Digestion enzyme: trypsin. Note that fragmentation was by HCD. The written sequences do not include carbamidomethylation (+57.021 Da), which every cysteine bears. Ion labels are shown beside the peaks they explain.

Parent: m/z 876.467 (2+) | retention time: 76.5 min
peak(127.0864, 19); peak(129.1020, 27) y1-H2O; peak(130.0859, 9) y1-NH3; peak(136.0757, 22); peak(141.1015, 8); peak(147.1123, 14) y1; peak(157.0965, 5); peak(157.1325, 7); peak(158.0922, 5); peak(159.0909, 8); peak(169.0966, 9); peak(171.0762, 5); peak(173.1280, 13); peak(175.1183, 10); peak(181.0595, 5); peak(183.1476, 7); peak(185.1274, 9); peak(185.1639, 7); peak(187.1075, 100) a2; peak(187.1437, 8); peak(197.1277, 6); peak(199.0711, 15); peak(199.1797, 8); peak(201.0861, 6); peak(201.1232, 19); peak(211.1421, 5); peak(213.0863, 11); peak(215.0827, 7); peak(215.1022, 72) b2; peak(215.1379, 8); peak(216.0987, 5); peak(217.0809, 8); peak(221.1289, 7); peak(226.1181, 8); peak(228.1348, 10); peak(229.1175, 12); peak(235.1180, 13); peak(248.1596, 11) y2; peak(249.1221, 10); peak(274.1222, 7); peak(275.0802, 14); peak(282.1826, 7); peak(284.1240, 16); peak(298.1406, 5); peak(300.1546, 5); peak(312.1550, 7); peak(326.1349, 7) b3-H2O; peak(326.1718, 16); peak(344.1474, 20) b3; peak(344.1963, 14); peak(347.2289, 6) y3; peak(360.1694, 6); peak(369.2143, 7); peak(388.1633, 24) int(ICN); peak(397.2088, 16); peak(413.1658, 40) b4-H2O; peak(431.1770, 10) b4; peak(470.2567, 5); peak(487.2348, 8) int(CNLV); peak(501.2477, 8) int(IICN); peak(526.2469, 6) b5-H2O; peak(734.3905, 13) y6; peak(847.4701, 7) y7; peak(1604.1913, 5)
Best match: DVESIFTIICNLVTK
ID confidence: 99%
Chemical formula: C78H130N18O25S | Theoretical neutral mass: 1750.9175 Da | Intensity explained: 47% | Observed mass: 1750.919 Da | Order not fixed by the main ion series: D1-V2, I5-I8, C10-L12